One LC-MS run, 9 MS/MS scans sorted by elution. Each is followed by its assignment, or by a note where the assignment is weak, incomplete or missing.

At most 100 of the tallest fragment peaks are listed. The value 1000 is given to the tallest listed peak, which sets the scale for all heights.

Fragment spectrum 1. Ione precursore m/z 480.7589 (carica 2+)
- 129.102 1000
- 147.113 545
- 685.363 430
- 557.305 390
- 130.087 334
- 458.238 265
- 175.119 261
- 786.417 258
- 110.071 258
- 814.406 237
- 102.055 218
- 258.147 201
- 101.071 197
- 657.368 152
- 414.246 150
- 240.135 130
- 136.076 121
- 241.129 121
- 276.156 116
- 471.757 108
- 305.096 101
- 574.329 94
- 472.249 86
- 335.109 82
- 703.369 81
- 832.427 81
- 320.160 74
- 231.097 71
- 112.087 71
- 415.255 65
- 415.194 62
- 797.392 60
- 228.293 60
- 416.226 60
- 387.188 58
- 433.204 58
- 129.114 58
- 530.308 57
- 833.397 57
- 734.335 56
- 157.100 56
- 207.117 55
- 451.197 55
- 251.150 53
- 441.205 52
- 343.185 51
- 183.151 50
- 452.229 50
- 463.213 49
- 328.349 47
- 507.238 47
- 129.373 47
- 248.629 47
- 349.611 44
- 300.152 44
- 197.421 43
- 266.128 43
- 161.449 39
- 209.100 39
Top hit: TRAEVQEK (0.80); alternatively none of these (0.20)
Peak annotations:
147.113  y1 +K
276.156  y2 +E
703.369  y6
458.238  b4
557.305  b5 +V
685.363  b6 +Q
343.185  b6^2+
814.406  b7 +E
129.102  y1-H2O
130.087  y1-NH3
258.147  y2-H2O
387.188  y3-NH3
241.129  b2-NH3
441.205  b4-NH3
657.368  a6
786.417  a7
471.757  prec-H2O^2+
472.249  prec-NH3^2+
101.071  immonium Q
102.055  immonium E
112.087  immonium R-NH3
129.114  immonium R

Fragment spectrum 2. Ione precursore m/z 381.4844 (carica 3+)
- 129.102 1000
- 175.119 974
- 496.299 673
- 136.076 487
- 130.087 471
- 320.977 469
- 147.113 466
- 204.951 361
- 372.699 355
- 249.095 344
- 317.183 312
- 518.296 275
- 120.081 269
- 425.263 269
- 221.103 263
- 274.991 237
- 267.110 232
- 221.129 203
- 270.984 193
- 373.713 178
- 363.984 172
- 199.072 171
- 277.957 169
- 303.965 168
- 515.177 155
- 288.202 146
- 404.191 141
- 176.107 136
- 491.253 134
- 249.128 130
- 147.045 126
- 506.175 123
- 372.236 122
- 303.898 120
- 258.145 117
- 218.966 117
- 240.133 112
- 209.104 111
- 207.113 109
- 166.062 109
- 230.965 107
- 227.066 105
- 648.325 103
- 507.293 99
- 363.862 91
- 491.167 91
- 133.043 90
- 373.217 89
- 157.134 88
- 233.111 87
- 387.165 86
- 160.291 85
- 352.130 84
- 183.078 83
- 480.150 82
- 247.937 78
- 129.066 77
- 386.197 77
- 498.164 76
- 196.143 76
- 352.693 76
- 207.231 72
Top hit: no reliable match

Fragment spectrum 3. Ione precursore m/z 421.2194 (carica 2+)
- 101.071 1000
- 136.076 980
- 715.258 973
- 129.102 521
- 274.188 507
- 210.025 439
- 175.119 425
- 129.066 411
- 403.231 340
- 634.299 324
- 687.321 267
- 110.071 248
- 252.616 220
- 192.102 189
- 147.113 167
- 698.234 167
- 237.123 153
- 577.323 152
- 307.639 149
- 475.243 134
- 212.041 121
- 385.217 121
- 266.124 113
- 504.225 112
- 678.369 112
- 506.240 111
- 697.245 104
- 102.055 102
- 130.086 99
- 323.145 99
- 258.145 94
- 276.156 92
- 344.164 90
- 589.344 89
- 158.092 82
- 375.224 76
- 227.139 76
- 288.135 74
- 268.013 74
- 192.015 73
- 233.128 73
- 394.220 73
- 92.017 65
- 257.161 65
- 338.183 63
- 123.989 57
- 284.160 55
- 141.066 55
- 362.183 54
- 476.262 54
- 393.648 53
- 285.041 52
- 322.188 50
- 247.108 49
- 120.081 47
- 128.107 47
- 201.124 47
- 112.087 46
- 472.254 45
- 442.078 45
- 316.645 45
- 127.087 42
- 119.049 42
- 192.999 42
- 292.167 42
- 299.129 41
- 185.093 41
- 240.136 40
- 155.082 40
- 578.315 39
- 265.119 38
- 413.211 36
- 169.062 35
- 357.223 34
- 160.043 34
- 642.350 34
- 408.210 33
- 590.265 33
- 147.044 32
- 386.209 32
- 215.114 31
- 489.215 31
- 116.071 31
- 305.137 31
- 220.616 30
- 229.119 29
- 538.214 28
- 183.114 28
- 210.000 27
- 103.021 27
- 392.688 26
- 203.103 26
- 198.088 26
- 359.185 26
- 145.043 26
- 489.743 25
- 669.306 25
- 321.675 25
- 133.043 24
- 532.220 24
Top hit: YTTTVEK (0.65); alternatively none of these (0.35)
Peak annotations:
147.113  y1 +K
276.156  y2 +E
375.224  y3 +V
577.323  y5 +TT
678.369  y6 +T
265.119  b2 +YT
129.102  y1-H2O
130.086  y1-NH3
258.145  y2-H2O
247.108  b2-H2O
237.123  a2
102.055  immonium E
136.076  immonium Y

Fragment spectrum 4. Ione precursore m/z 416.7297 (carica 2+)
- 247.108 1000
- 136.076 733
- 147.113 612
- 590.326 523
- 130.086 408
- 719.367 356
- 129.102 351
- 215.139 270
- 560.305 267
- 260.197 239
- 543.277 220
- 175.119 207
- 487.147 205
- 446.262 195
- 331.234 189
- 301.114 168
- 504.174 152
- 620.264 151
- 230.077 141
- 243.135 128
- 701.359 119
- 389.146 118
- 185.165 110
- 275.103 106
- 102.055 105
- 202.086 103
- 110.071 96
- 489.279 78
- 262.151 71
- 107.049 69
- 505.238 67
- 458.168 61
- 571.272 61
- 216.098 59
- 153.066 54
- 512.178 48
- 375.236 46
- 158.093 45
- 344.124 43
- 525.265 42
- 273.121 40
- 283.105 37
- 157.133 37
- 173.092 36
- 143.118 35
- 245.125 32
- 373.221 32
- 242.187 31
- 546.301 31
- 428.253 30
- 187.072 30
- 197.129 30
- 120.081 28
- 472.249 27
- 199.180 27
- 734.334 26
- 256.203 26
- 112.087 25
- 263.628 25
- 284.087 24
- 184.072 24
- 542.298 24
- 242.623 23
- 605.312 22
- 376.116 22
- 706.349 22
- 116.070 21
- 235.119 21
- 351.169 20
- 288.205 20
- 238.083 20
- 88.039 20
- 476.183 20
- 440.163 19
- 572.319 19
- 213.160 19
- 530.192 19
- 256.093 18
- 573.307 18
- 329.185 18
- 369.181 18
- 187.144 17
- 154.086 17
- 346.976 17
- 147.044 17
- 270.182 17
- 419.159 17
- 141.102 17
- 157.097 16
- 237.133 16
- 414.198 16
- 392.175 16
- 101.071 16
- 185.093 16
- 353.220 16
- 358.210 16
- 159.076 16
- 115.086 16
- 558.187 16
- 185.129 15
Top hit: IETNISR (0.98)
Peak annotations:
175.119  y1 +R
262.151  y2 +S
375.236  y3 +I
489.279  y4 +N
590.326  y5 +T
719.367  y6 +E
243.135  b2 +IE
158.093  y1-NH3
245.125  y2-NH3
358.210  y3-NH3
472.249  y4-NH3
572.319  y5-H2O
701.359  y6-H2O
215.139  a2
329.185  int. TNI
102.055  immonium E
112.087  immonium R-NH3

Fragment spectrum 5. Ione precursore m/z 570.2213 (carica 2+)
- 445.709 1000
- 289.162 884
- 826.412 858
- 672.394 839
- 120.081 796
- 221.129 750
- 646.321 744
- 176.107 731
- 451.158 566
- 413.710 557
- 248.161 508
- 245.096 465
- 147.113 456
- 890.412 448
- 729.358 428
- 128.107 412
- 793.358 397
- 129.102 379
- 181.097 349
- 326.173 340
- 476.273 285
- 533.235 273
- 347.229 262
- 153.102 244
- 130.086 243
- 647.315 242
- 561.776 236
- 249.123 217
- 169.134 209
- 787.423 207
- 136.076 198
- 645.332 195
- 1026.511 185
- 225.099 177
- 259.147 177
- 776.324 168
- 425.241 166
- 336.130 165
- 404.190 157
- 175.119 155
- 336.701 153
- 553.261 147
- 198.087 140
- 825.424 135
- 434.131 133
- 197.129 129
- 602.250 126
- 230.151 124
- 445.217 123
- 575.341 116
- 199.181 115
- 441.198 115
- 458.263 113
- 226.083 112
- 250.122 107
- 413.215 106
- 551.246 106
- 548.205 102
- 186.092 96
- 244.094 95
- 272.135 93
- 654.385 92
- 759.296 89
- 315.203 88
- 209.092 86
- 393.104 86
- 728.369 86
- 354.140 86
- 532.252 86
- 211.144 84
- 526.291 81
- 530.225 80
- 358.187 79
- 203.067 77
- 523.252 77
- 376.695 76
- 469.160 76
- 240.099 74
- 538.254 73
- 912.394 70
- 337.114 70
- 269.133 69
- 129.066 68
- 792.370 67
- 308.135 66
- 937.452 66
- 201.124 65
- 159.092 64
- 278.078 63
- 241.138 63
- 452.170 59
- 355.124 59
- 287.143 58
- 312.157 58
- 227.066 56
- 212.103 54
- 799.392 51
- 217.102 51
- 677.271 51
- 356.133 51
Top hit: unidentified

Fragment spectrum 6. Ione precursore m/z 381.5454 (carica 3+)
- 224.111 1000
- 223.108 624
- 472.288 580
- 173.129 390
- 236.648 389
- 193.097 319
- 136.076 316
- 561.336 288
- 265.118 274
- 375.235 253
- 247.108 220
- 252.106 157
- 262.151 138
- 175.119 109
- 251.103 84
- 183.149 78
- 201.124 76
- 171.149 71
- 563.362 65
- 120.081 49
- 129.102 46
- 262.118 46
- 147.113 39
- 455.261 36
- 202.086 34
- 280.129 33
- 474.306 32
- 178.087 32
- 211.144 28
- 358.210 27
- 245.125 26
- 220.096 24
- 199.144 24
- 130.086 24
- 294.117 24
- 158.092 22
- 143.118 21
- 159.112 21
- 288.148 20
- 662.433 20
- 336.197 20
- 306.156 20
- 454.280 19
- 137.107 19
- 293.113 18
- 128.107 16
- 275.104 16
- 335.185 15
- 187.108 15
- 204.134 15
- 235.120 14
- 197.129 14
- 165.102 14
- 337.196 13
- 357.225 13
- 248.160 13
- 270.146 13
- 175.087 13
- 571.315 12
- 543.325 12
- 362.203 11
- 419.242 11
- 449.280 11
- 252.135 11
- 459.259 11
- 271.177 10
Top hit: not identified

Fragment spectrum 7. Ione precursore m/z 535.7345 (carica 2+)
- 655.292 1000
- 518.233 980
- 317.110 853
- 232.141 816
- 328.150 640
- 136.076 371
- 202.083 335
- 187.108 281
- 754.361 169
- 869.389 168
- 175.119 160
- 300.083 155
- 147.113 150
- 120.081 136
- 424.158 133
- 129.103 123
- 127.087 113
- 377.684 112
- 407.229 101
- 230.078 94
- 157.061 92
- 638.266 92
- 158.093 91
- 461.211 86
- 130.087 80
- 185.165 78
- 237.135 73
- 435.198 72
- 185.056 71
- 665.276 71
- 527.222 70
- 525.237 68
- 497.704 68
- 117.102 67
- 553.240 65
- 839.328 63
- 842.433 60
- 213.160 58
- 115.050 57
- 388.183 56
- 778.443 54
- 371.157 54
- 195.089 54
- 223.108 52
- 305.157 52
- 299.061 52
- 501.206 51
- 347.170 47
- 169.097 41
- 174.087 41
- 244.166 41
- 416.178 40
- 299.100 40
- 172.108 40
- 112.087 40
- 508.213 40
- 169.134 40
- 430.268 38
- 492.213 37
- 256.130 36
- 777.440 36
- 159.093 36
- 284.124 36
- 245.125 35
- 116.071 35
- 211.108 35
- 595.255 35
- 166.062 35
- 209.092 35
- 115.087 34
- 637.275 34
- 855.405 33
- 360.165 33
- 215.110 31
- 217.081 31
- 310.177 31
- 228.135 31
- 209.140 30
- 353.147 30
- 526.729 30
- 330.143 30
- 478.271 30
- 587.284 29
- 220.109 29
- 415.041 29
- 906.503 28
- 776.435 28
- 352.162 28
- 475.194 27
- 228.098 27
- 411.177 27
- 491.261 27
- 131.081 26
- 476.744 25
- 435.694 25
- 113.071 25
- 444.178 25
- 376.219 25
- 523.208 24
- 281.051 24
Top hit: unassigned

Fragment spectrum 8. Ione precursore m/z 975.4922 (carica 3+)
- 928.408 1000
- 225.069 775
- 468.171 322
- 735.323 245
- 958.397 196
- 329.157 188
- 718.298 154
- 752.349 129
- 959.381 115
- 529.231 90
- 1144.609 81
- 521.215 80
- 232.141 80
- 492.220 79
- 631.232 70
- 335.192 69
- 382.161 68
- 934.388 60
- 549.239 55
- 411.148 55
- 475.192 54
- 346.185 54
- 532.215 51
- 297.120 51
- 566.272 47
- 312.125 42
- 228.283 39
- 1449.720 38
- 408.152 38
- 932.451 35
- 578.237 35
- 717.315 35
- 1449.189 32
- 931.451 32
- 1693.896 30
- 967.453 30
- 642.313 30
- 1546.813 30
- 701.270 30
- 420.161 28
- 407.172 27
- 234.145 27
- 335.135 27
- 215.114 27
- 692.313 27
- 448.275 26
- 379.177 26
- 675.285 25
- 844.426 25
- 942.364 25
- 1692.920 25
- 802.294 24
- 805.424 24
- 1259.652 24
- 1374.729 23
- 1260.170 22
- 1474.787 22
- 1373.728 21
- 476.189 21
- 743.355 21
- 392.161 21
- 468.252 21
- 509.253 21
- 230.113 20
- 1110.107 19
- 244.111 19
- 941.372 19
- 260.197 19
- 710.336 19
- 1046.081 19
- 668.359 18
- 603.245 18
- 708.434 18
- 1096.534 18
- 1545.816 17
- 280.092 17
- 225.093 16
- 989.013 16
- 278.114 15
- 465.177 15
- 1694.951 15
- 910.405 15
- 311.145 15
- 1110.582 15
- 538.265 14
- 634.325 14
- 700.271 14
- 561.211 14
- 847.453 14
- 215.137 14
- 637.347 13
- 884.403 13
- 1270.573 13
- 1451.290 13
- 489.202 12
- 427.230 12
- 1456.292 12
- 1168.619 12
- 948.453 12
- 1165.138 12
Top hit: unassigned

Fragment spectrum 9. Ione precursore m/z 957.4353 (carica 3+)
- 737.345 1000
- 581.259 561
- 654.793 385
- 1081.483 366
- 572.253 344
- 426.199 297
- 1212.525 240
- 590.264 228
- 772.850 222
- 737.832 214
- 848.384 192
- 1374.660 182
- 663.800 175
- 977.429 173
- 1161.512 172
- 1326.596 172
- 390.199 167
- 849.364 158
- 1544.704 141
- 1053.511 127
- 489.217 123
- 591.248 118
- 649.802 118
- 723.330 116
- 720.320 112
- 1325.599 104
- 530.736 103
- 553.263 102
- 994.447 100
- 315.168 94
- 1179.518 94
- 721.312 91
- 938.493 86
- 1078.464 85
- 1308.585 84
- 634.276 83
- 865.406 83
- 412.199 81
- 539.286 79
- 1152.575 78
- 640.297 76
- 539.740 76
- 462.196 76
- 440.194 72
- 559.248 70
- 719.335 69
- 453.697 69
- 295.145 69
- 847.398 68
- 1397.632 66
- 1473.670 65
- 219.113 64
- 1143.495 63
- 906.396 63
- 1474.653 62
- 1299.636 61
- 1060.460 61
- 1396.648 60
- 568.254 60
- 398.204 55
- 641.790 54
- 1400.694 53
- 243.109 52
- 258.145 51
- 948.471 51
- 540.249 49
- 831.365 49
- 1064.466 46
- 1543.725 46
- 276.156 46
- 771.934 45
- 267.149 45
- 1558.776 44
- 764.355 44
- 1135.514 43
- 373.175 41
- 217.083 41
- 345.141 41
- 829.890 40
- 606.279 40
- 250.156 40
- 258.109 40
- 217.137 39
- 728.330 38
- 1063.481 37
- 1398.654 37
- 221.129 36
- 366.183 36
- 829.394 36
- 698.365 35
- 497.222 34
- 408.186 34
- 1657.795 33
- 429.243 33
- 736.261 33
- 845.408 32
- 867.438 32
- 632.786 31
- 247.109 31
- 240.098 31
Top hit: none found

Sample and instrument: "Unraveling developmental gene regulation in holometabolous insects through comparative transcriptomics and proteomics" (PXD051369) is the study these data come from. Sample origin: Bombyx mori. The sample: material: whole animal; time: egg, freshly laid (white); stage: egg. Proteins were digested with trypsin. Spectra were recorded on Orbitrap Exploris 480 using HCD fragmentation.